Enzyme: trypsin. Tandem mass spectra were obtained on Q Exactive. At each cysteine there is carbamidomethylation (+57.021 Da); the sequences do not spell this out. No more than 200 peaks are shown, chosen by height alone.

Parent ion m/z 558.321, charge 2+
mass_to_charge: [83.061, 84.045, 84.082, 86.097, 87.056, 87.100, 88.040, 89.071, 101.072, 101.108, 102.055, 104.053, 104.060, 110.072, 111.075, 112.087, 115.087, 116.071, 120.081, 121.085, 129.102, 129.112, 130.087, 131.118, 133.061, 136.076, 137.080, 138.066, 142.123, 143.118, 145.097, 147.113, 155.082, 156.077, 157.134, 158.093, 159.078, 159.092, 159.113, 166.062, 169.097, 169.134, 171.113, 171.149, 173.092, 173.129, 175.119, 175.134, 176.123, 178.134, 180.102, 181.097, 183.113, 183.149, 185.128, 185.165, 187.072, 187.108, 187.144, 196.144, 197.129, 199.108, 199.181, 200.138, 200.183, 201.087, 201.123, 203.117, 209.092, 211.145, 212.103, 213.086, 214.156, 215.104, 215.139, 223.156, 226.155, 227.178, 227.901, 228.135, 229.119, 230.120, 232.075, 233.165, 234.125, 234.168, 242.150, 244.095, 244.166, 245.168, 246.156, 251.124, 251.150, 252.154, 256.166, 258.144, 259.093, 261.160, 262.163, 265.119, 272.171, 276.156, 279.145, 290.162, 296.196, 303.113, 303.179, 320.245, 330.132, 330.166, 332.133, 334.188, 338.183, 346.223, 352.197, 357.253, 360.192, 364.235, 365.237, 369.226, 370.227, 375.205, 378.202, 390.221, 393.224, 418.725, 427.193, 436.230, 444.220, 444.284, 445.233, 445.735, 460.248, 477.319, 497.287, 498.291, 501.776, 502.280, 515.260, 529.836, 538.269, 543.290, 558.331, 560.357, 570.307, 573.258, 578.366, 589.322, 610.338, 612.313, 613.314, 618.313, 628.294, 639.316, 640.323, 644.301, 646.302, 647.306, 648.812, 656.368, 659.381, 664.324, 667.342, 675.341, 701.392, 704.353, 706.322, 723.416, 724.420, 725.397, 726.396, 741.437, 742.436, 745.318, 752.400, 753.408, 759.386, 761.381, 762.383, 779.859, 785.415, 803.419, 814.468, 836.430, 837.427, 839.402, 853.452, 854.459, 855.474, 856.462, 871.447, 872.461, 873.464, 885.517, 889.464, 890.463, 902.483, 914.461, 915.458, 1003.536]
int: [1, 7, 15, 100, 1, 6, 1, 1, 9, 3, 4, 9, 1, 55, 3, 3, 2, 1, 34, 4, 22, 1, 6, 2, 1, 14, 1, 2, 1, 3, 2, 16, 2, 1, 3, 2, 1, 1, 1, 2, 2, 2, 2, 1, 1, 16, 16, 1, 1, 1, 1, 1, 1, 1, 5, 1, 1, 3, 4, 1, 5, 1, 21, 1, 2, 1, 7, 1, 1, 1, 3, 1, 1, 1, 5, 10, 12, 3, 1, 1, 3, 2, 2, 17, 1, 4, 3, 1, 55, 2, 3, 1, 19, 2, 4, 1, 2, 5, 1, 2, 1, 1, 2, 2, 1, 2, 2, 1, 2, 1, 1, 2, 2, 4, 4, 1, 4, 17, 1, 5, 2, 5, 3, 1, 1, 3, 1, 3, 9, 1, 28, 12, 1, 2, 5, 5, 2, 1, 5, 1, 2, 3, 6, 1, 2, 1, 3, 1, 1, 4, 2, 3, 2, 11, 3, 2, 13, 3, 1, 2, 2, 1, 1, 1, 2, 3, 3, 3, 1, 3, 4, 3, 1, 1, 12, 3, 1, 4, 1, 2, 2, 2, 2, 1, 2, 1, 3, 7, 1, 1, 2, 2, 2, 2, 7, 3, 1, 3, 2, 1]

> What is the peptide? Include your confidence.
LIHLTYMPK (0.99)

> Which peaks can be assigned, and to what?
86.097 [Imm-L/I], 110.072 [Imm-H], 244.166 [y2], 445.233 [y7(2+)], 129.102 [y1-H2O], 199.181 [a2], 251.150 [internal IH], 364.235 [b3], 147.113 [y1], 84.082 [Imm-K-NH3], 136.076 [Imm-Y], 752.400 [y6], 445.735 [y7(2+) 13C], 226.155 [y2-H2O], 639.316 [y5], 223.156 [internal IH-CO], 104.053 [Imm-M], 889.464 [y7], 854.459 [b7-H2O], 87.100 [Imm-L/I 13C], 130.087 [y1-NH3], 375.205 [y3], 515.260 [internal HLTY], 215.139 [internal LT], 197.129 [internal LT-H2O], 352.197 [internal HLT], 360.192 [internal LTY-H2O], 346.223 [b3-H2O], 187.144 [internal LT-CO], 101.108 [Imm-K], 890.463 [y7 13C], 723.416 [b6-H2O], 227.178 [b2], 436.230 [y7-H2O(2+)], 378.202 [internal LTY], 578.366 [b5], 753.408 [y6 13C], 111.075 [Imm-H 13C], 640.323 [y5 13C], 265.119 [internal TY], 538.269 [y4], 200.183 [a2 13C], 501.776 [y8(2+)], 245.168 [y2 13C], 871.447 [y7-H2O], 334.188 [internal HLT-H2O], 477.319 [b4], 252.154 [internal IH 13C], 560.357 [b5-H2O], 365.237 [b3 13C], 502.280 [y8(2+) 13C], 137.080 [Imm-Y 13C], 724.420 [b6-H2O 13C]
Probable second peptide in the scan: FLQLDQPPR (2+), giving 175.119 [y1], 261.160 [b2], 272.171 [y2], 369.226 [y3], 497.287 [y4], 612.313 [y5], 725.397 [y6], 853.452 [y7]